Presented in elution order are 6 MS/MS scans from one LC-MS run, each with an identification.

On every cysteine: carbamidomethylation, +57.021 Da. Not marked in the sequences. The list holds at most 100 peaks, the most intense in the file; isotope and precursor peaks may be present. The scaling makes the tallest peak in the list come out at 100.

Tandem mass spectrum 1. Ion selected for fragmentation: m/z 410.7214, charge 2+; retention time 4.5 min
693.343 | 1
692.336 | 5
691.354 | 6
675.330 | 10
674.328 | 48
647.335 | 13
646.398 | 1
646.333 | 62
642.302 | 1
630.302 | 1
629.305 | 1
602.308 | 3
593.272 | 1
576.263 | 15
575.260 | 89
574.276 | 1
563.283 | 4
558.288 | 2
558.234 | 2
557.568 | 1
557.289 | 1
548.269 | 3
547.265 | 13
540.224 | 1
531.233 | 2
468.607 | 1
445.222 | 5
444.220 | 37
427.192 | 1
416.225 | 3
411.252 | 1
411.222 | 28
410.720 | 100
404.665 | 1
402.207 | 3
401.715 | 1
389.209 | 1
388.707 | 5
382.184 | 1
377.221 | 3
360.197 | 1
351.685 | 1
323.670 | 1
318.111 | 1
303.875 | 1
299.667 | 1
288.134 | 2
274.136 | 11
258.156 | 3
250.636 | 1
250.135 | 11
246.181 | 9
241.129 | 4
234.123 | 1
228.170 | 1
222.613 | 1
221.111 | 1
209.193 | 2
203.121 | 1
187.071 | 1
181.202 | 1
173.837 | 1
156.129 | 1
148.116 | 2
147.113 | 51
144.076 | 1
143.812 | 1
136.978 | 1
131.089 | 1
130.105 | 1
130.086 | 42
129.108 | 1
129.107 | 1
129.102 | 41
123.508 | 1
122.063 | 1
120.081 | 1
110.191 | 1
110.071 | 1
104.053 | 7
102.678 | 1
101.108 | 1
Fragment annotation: 147.113 y1 +K, 246.181 y2 +V, 377.221 y3 +M, 563.283 y5 +GE, 360.197 y6²⁺ +R, 258.156 b2 +TR, 444.220 b4 +GE, 222.613 b4²⁺, 575.260 b5 +M, 288.134 b5²⁺, 674.328 b6 +V, 129.102 y1-H2O, 130.086 y1-NH3, 228.170 y2-H2O, 351.685 y6-NH3²⁺, 241.129 b2-NH3, 427.192 b4-NH3, 558.234 b5-NH3, 416.225 a4, 547.265 a5, 646.333 a6, 401.715 parent-H2O²⁺, 402.207 parent-NH3²⁺, 410.720 parent²⁺, 187.071 internal GE, 318.111 internal GEM, 101.108 immonium K, 104.053 immonium M, 131.089 y1-NH3 isotope, 148.116 y1 isotope, 411.222 parent²⁺ isotope, 445.222 b4 isotope, 548.269 a5 isotope, 576.263 b5 isotope, 647.335 a6 isotope, 675.330 b6 isotope
Best candidate: TRGEMVK
Confidence: 95%
Elemental formula: C33H61N11O11S | Backbone bonds with an ion: 5 of 6 | Species: Homo sapiens | Precursor neutral mass: 819.428 Da | Order not shown by the fragments: G3-E4

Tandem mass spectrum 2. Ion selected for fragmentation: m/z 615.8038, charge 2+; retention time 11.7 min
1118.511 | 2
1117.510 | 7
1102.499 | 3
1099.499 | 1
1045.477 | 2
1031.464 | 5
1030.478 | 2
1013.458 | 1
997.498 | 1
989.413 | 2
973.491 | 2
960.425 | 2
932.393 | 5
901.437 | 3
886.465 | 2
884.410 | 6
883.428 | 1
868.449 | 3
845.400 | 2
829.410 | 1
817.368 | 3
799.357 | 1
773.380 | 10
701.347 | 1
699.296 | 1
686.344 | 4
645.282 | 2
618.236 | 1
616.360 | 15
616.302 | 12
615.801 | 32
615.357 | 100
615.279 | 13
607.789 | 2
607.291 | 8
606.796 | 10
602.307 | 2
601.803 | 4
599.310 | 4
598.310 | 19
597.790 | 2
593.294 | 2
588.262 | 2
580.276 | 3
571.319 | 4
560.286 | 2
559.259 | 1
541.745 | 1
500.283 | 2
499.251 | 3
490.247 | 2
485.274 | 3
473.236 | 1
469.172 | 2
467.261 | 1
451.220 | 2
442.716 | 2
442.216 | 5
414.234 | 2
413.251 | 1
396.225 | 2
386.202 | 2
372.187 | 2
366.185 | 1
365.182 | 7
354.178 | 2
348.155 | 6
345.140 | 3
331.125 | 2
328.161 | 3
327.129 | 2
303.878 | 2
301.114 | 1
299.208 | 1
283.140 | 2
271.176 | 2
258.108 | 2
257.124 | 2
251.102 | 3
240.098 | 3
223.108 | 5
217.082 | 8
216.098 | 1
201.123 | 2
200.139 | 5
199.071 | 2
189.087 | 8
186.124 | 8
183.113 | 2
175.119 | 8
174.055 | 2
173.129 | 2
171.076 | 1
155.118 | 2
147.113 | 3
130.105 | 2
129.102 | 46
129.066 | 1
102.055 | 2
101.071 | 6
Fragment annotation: 147.113 y1 +K, 886.465 y7, 973.491 y8 +S, 258.108 b2 +QE, 345.140 b3 +S, 129.102 y1-H2O, 868.449 y7-H2O, 240.098 b2-H2O, 327.129 b3-H2O, 101.071 a1, 606.796 parent-H2O²⁺, 615.801 parent²⁺, 102.055 immonium E, 130.105 y1-H2O isotope, 607.291 parent-H2O²⁺ isotope, 607.789 parent-H2O²⁺ 2nd isotope, 616.302 parent²⁺ isotope
Best candidate: QESSYYNIVK
Confidence: 90%
Elemental formula: C55H83N13O19 | Backbone bonds with an ion: 3 of 9 | Species: Homo sapiens | Precursor neutral mass: 1229.593 Da | Order not shown by the fragments: Q1-E2, S4-V9

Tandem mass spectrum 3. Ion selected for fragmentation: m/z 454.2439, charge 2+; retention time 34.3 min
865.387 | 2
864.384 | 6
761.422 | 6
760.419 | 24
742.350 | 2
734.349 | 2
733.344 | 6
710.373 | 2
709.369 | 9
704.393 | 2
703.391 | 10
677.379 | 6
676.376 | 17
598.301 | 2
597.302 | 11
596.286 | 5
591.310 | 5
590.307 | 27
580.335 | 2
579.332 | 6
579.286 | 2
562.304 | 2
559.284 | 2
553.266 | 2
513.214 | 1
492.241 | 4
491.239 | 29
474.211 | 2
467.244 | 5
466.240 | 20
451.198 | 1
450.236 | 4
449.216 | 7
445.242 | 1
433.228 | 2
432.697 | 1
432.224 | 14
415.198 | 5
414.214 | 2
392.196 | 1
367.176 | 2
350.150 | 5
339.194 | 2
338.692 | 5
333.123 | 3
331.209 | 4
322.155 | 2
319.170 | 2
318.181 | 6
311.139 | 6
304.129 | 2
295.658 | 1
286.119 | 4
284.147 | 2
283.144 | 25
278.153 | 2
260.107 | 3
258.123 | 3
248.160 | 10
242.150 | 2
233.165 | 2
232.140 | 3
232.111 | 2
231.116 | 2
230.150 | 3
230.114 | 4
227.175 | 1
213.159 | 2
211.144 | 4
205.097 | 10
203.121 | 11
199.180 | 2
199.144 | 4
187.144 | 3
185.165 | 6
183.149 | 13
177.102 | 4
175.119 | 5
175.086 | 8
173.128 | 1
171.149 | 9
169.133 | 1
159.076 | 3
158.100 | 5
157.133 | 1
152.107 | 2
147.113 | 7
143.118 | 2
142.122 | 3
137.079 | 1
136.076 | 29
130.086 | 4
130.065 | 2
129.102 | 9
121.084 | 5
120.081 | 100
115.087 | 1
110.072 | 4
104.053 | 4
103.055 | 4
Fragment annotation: 175.119 y1 +R, 232.140 y2 +G, 331.209 y3 +V, 491.239 y4 +C, 590.307 y5 +V, 295.658 y5²⁺, 703.391 y6 +L, 760.419 y7 +G, 205.097 b2 +FG, 318.181 b3 +L, 474.211 y4-NH3, 177.102 a2, 445.242 parent-H2O²⁺, 120.081 immonium F, 121.084 immonium F isotope, 492.241 y4 isotope, 591.310 y5 isotope, 704.393 y6 isotope, 761.422 y7 isotope
Best candidate: FGLVCVGR
Confidence: 99%
Elemental formula: C40H66N12O10S | Backbone bonds with an ion: 7 of 7 | Species: Homo sapiens | Precursor neutral mass: 906.473 Da | Order not shown by the fragments: none

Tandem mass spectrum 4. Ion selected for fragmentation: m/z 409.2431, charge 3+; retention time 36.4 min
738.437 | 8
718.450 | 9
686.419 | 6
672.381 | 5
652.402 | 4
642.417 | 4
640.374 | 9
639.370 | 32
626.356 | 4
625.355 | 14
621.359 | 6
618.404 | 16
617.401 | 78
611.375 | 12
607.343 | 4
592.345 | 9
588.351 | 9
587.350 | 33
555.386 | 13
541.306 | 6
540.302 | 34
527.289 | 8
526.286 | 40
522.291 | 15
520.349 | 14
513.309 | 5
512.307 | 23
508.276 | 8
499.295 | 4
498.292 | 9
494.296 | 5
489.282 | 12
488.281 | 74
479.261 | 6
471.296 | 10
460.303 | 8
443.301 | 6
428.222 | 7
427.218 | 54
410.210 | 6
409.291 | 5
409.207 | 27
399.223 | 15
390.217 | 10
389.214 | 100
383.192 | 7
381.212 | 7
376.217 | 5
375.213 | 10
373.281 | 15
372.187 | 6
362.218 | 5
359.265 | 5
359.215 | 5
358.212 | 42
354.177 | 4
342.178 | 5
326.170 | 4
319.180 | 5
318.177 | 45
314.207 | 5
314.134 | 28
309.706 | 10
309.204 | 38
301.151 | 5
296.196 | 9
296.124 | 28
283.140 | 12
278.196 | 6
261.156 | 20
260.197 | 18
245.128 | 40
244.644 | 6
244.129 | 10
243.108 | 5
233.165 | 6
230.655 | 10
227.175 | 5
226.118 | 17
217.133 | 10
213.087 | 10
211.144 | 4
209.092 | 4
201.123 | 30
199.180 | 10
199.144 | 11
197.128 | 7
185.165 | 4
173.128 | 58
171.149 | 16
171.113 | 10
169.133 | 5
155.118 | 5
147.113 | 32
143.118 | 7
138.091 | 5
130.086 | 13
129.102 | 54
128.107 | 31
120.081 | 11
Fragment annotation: 147.113 y1 +K, 261.156 y2 +N, 318.177 y3 +G, 389.214 y4 +A, 488.281 y5 +V, 244.644 y5²⁺, 587.350 y6 +V, 686.419 y7 +V, 211.144 b2 +IP, 326.170 b3 +D, 427.218 b4 +T, 540.302 b5 +I, 639.370 b6 +V, 738.437 b7 +V, 129.102 y1-H2O, 130.086 y1-NH3, 244.129 y2-NH3, 301.151 y3-NH3, 372.187 y4-NH3, 522.291 b5-H2O, 621.359 b6-H2O, 399.223 a4, 512.307 a5, 611.375 a6, 243.108 internal AGN, 296.124 internal PDT-H2O, 296.196 internal TIV-H2O, 314.134 internal PDT, 314.207 internal TIV, 342.178 internal VAGN, 526.286 internal PDTIV, 625.355 internal PDTIVV, 319.180 y3 isotope, 390.217 y4 isotope, 428.222 b4 isotope, 489.282 y5 isotope, 513.309 a5 isotope, 527.289 internal PDTIV isotope, 541.306 b5 isotope, 588.351 y6 isotope, 626.356 internal PDTIVV isotope, 640.374 b6 isotope
Best candidate: IPDTIVVVAGNK
Confidence: 99%
Elemental formula: C55H96N14O17 | Backbone bonds with an ion: 10 of 11 | Species: Homo sapiens | Precursor neutral mass: 1224.707 Da | Order not shown by the fragments: I1-P2

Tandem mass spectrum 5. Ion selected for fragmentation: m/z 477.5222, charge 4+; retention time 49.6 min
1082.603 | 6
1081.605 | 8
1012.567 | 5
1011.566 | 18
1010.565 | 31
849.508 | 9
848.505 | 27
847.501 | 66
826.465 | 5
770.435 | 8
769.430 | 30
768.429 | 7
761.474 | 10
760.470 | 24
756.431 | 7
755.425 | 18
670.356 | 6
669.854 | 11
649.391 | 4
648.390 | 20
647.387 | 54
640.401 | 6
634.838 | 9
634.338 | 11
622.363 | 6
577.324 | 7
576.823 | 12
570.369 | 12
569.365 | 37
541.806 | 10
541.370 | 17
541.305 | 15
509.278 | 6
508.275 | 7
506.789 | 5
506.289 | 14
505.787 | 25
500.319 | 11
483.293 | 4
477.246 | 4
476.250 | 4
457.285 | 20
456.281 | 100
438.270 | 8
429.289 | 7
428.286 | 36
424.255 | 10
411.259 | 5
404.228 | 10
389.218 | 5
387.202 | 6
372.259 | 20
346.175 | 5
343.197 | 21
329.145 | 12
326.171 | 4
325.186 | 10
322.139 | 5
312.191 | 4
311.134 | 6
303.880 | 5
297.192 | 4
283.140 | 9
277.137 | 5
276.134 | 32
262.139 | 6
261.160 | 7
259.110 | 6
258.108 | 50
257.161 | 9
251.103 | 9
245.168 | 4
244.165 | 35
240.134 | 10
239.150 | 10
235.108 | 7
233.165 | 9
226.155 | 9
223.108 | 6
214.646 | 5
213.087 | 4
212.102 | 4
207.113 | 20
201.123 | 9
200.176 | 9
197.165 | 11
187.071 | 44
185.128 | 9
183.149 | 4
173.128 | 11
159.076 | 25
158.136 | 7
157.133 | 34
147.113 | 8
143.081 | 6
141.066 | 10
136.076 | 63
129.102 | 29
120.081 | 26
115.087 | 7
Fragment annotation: 147.113 y1 +K, 244.165 y2 +P, 372.259 y3 +K, 500.319 y4 +Q, 647.387 y5 +F, 760.470 y6 +I, 847.501 y7 +S, 424.255 y7²⁺, 1010.565 y8 +Y, 505.787 y8²⁺, 1081.605 y9 +A, 541.305 y9²⁺, 576.823 y10²⁺ +A, 634.338 y11²⁺ +D, 669.854 y12²⁺ +A, 343.197 b3 +KVD, 456.281 b4 +I, 569.365 b5 +I, 640.401 b6 +A, 755.425 b7 +D, 826.465 b8 +A, 129.102 y1-H2O, 226.155 y2-H2O, 483.293 y4-NH3, 325.186 b3-H2O, 326.171 b3-NH3, 438.270 b4-H2O, 312.191 b6-NH3²⁺, 200.176 a2, 428.286 a4, 541.370 a5, 115.087 internal AA-CO, 143.081 internal AA, 157.133 internal IA-CO, 159.076 internal AD-CO, 173.128 internal SI-CO, 185.128 internal IA, 187.071 internal AD, 201.123 internal SI, 207.113 internal AY-CO, 223.108 internal YS-CO, 233.165 internal IF-CO, 235.108 internal AY, 251.103 internal YS, 257.161 internal QK, 258.108 internal ADA, 261.160 internal IF, 276.134 internal FQ, 322.139 internal AYS, 329.145 internal ADAA, 389.218 internal IFQ, 404.228 internal FQK, 476.250 internal SIFQ, 120.081 immonium F, 136.076 immonium Y, 158.136 internal IA-CO isotope, 245.168 y2 isotope, 259.110 internal ADA isotope, 277.137 internal FQ isotope, 429.289 a4 isotope, 457.285 b4 isotope, 506.289 y8²⁺ isotope, 506.789 y8²⁺ 2nd isotope, 541.806 y9²⁺ isotope, 570.369 b5 isotope, 577.324 y10²⁺ isotope, 634.838 y11²⁺ isotope, 648.390 y5 isotope, 649.391 y5 2nd isotope, 670.356 y12²⁺ isotope, 756.431 b7 isotope, 761.474 y6 isotope, 848.505 y7 isotope, 849.508 y7 2nd isotope, 1011.566 y8 isotope, 1012.567 y8 2nd isotope, 1082.603 y9 isotope
Best candidate: KVDIIADAAYSIFQKPK
Confidence: 99%
Elemental formula: C89H143N21O25 | Backbone bonds with an ion: 14 of 16 | Species: Homo sapiens | Precursor neutral mass: 1906.060 Da | Order not shown by the fragments: K1-D3

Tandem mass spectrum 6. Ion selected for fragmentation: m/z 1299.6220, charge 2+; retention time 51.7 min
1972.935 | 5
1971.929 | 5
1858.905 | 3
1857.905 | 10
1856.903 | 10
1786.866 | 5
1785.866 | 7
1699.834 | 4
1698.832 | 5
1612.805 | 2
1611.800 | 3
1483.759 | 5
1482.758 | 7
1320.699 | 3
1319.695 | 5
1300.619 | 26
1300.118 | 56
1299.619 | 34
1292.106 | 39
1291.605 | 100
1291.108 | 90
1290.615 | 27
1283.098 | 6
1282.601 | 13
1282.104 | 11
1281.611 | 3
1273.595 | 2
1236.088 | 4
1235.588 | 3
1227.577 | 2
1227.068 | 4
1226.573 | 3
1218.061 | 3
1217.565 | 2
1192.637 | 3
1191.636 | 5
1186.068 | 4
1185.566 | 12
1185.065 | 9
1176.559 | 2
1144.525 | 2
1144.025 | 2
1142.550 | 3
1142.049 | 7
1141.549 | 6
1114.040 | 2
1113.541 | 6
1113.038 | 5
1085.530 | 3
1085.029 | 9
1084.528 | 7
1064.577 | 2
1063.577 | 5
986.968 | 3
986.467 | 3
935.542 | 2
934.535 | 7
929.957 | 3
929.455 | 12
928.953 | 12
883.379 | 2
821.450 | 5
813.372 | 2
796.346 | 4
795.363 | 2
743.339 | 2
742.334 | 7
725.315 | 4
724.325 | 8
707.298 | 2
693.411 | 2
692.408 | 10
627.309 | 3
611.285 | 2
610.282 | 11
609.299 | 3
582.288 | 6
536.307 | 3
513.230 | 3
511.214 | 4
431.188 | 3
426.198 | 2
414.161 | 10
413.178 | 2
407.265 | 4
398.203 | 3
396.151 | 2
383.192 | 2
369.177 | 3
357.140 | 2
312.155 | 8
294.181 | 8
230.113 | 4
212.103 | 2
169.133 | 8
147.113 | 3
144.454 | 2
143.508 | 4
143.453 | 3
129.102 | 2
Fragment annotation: 147.113 y1 +K, 294.181 y2 +F, 407.265 y3 +L, 536.307 y4 +E, 692.408 y5 +R, 821.450 y6 +E, 934.535 y7 +L, 1063.577 y8 +E, 1191.636 y9 +Q, 1319.695 y10 +Q, 1482.758 y11 +Y, 1611.800 y12 +E, 1698.832 y13 +S, 1785.866 y14 +S, 1856.903 y15 +A, 928.953 y15²⁺, 1971.929 y16 +D, 986.467 y16²⁺, 1084.528 y18²⁺ +PV, 1113.038 y19²⁺ +G, 1141.549 y20²⁺ +G, 1185.065 y21²⁺ +S, 1235.588 y22²⁺ +T, 230.113 b2 +QT, 431.188 b5 +SGG, 627.309 b7 +PV, 742.334 b8 +D, 813.372 b9 +A, 1226.573 b22²⁺, 129.102 y1-H2O, 1176.559 y21-NH3²⁺, 212.103 b2-H2O, 357.140 b4-NH3, 413.178 b5-H2O, 414.161 b5-NH3, 511.214 b6-NH3, 609.299 b7-H2O, 610.282 b7-NH3, 724.325 b8-H2O, 725.315 b8-NH3, 795.363 b9-H2O, 796.346 b9-NH3, 883.379 b10-NH3, 1144.025 b21-H2O²⁺, 1217.565 b22-H2O²⁺, 1218.061 b22-NH3²⁺, 1290.615 parent-H2O²⁺, 1291.108 parent-NH3²⁺, 1299.619 parent²⁺, 312.155 internal PVD, 369.177 internal GPVD, 383.192 internal PVDA, 611.285 b7-NH3 isotope, 693.411 y5 isotope, 743.339 b8 isotope, 929.455 y15²⁺ isotope, 929.957 y15²⁺ 2nd isotope, 935.542 y7 isotope, 986.968 y16²⁺ isotope, 1064.577 y8 isotope, 1085.029 y18²⁺ isotope, 1085.530 y18²⁺ 2nd isotope, 1113.541 y19²⁺ isotope, 1114.040 y19²⁺ 2nd isotope, 1142.049 y20²⁺ isotope, 1142.550 y20²⁺ 2nd isotope, 1144.525 b21-H2O²⁺ isotope, 1185.566 y21²⁺ isotope, 1186.068 y21²⁺ 2nd isotope, 1192.637 y9 isotope, 1227.068 b22²⁺ isotope, 1227.577 b22²⁺ 2nd isotope, 1236.088 y22²⁺ isotope, 1291.605 parent-NH3²⁺ isotope, 1292.106 parent-NH3²⁺ 2nd isotope, 1300.118 parent²⁺ isotope, 1300.619 parent²⁺ 2nd isotope, 1320.699 y10 isotope, 1483.759 y11 isotope, 1612.805 y12 isotope, 1699.834 y13 isotope, 1786.866 y14 isotope, 1857.905 y15 isotope, 1858.905 y15 2nd isotope, 1972.935 y16 isotope
Best candidate: QTSGGPVDASSEYQQELERELFK
Confidence: 99%
Elemental formula: C111H172N30O42 | Backbone bonds with an ion: 21 of 22 | Species: Homo sapiens | Precursor neutral mass: 2597.229 Da | Order not shown by the fragments: P6-V7

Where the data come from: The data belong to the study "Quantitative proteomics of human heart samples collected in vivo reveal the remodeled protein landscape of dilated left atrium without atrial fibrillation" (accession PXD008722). Species of origin: Homo sapiens. The sample: material: right atrium biopsy; clinical group: mitral valve regurgitation; fraction: 6. The digesting enzyme was trypsin. Instrument: Q Exactive, HCD.